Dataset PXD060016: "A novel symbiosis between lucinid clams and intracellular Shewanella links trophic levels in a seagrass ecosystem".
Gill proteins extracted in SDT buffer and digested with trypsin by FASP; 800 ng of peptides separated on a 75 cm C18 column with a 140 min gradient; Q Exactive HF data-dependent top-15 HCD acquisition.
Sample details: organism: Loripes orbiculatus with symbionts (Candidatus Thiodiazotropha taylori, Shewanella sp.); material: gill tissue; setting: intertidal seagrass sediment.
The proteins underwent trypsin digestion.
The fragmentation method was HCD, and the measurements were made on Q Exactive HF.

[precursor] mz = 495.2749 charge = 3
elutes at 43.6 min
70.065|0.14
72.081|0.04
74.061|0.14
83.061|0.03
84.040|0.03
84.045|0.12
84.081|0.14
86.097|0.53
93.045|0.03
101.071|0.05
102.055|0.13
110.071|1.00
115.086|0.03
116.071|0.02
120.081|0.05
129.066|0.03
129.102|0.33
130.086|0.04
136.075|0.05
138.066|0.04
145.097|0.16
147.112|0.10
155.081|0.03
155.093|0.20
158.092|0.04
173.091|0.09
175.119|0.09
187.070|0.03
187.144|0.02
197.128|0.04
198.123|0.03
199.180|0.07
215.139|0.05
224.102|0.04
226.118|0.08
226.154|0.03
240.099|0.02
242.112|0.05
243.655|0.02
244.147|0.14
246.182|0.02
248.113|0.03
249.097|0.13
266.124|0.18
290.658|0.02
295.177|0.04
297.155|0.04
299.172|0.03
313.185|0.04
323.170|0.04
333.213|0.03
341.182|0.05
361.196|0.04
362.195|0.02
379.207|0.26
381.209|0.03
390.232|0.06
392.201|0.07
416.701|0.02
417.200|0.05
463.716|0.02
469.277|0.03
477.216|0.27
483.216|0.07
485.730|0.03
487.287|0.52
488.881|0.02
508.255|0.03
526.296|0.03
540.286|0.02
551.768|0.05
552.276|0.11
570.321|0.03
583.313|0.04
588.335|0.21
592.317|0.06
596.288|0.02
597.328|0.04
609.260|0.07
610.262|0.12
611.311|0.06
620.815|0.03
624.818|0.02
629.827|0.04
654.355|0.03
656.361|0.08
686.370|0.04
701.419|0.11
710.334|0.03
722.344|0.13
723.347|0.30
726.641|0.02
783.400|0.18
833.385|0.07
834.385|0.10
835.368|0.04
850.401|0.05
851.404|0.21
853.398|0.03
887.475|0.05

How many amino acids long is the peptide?
Residues: 15.

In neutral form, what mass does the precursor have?
1482.803 Da. Working: subtract the proton mass 1.00728 from the m/z, then multiply by 3.

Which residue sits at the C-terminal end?
Lysine [K].

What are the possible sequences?
TAKPQAGEITPGSVK
ID confidence: 99%

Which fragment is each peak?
{"immonium L/I": 86.097, "y5": 487.287, "y1-H2O": 129.102, "y6": 588.335, "b8": 783.400, "a2": 145.097, "immonium K-NH3": 84.081, "immonium P": 70.065, "y5²⁺": 244.147, "y1²⁺": 74.061, "immonium E": 102.055, "immonium E-H2O": 84.045, "y7": 701.419, "y1": 147.112, "b2": 173.091, "y13²⁺": 656.361, "PQAGE internal": 483.216, "b8²⁺": 392.201, "y4": 390.232, "b13-NH3²⁺": 611.311, "y12²⁺": 592.317, "y9": 887.475, "PGSV internal": 341.182, "immonium Q": 101.071, "PGS internal": 242.112, "y12-H2O²⁺": 583.313, "PQA internal": 297.155, "immonium V": 72.081, "y1-NH3": 130.086, "b6": 597.328, "PGS-H2O internal": 224.102, "b7": 654.355, "y3": 333.213, "y6-H2O": 570.321, "b5": 526.296, "b4-NH3": 381.209, "b2-H2O": 155.081, "b6²⁺": 299.172, "y5-H2O": 469.277, "b6-NH3²⁺": 290.658, "y2": 246.182}

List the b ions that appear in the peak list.
b2, b5, b6, b7 and b8.

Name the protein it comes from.
Peptidylprolyl isomerase (JAZ07_19150, A0A9E4N6K0, Candidatus Thiodiazotropha), residues 32 to 46.